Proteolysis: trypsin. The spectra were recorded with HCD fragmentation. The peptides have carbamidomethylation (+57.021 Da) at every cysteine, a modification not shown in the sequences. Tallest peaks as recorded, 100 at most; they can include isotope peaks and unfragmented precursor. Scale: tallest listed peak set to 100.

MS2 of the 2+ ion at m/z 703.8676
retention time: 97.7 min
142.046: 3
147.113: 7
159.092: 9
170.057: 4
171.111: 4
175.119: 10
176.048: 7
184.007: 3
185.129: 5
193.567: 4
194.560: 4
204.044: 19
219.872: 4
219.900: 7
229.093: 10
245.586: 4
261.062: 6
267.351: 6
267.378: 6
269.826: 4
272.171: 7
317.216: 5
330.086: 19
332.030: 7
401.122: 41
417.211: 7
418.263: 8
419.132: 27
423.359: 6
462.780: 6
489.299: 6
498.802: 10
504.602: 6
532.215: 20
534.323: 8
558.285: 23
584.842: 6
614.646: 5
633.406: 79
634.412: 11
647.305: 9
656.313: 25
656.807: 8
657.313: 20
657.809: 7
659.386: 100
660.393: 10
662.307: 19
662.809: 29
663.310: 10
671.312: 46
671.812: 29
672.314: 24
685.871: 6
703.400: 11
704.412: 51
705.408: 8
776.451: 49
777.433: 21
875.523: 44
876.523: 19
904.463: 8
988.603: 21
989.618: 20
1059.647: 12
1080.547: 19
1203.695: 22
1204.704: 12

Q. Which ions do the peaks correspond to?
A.
mz,ion
147.113,y1
317.216,y3
418.263,y4
489.299,y5
776.451,y8
875.523,y9
988.603,y10
1059.647,y11
1203.695,y13
204.044,b1
261.062,b2
419.132,b4
532.215,b5
330.086,b3-H2O
401.122,b4-H2O
176.048,a1
876.523,y9 M+1
1204.704,y13 M+1

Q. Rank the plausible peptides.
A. [Carbamyl]-CGSALVSSLATGLK (0.99)

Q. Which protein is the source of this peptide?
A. CWF19-like protein 1 (CWF19L1, Q69YN2), residues 176 to 189.

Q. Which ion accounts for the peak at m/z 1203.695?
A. The ion observed at m/z 1203.695 is y13. It represents the last 13 residues (GSALVSSLATGLK), charge 1+.

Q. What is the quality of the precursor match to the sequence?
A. With a calculated m/z of 703.8690, the error comes to -2.0 ppm.

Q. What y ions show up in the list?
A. y1, y3, y4, y5, y8, y9, y10, y11 and y13.